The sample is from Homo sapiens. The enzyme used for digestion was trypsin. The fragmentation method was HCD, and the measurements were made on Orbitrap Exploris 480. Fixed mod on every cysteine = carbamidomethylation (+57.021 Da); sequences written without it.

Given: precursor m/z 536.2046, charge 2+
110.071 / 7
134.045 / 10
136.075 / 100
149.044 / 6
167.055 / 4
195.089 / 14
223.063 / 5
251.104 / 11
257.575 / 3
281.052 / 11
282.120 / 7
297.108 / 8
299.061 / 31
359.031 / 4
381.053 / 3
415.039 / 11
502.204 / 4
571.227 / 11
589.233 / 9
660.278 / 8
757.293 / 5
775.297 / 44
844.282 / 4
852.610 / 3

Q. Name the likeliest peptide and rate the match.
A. HGSYGSADYD
Estimated confidence: high, 99%

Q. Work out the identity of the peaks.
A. imm H = 110.071, y1 = 134.045, imm Y = 136.075, b2 = 195.089, int. SY = 251.104, b3 = 282.120, y2 = 297.108, b5 = 502.204, b6-H2O = 571.227, b6 = 589.233, b7 = 660.278, b8-H2O = 757.293, b8 = 775.297

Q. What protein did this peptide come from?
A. Filaggrin (FLG, P20930), residues 3976 to 3985.

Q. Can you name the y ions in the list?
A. y1 and y2.

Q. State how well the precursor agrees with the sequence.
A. m/z calculated: 536.2043. Resulting error: +0.5 ppm.